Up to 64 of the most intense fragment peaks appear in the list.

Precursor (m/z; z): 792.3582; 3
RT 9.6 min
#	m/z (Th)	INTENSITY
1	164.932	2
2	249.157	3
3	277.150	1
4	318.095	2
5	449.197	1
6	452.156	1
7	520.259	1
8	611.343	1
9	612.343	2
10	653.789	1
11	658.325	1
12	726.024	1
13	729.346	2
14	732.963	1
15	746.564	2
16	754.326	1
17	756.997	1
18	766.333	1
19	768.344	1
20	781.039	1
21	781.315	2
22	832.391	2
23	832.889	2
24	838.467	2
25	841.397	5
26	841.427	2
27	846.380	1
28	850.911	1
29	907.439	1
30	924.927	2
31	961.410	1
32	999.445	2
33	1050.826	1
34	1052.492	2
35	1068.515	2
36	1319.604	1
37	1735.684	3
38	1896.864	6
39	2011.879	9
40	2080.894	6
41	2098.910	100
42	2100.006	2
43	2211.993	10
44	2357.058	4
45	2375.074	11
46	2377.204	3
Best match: YISDDTPHQSYDDLNYTLSK
Match probability: 90%
Lower-ranked matches: -
Modifications: none; Formula: C104H151N25O39; Calculated monoisotopic mass: 2374.0601 Da; Intensity explained: 69%; Bonds covered: 7 of 19; Specificity: one end was not made by the enzyme; Order not shown by the fragments: D5-Y11, L14-N15, Y16-K20
Annotation: a2 at 249.157, b2 at 277.150, y5 at 611.343, y14-NH3++ at 832.391, y14-NH3++ 13C at 832.889, y7 at 838.467, y9 at 1068.515, y16 at 1896.864, y17 at 2011.879, y18-H2O at 2080.894, y18 at 2098.910, y19 at 2211.993

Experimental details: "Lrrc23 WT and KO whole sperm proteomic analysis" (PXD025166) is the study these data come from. Organism: Mus musculus. Experimental condition: material: sperm; genotype: wild type; extract: urea lysate, trypsin digest. Enzyme: trypsin. Source instrument: timsTOF Pro.